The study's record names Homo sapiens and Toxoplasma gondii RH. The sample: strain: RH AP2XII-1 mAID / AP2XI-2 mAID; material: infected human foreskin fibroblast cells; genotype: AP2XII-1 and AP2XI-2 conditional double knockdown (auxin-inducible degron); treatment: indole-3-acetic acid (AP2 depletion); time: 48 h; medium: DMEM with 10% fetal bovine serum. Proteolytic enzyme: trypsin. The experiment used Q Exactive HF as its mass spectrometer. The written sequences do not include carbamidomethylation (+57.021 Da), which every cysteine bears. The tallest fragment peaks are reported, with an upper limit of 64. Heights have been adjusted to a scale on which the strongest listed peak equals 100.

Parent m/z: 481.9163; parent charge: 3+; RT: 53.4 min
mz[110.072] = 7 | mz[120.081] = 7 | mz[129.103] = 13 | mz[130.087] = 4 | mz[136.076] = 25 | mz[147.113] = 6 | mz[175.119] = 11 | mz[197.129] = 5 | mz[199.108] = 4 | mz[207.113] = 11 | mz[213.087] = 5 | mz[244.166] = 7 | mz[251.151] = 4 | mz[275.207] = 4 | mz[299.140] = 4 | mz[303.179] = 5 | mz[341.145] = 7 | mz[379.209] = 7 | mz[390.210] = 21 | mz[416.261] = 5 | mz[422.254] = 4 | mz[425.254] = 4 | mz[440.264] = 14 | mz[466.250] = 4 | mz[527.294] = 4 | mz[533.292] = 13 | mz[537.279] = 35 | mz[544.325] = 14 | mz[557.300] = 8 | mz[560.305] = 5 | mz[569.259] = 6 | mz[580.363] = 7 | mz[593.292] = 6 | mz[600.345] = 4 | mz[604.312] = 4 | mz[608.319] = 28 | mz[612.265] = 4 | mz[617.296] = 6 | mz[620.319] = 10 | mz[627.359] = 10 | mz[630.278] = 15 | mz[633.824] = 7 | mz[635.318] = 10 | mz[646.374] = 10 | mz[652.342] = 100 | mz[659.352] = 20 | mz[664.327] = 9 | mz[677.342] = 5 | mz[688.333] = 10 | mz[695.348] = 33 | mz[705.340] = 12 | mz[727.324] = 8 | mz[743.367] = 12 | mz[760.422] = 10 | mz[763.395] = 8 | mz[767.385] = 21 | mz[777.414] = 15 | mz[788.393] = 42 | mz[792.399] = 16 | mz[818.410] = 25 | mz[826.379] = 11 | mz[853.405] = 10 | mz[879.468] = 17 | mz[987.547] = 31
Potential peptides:
#1 RPVSPDPSAFGASR, probability 99%
Theoretical neutral mass: 1442.7266 Da; Bonds covered: 7 of 13; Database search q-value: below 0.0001; From protein: Glycerol-3-phosphate acyltransferase, putative (BN1205_077480, B6KAW1); Species: Toxoplasma gondii; Residues whose order the peaks leave open: R1-S4, P5-D6, G11-S13
Ion assignments: 175.119 is y1+, 390.210 is y4+, 537.279 is y5+, 608.319 is y6+, 695.348 is y7+, 792.399 is y8+, 440.264 is b4+, 652.342 is b6+, 635.318 is b13++, 677.342 is y7-H2O+, 422.254 is b4-H2O+, 818.410 is b8-H2O+, 593.292 is int(PVSPDP), 120.081 is imm(F)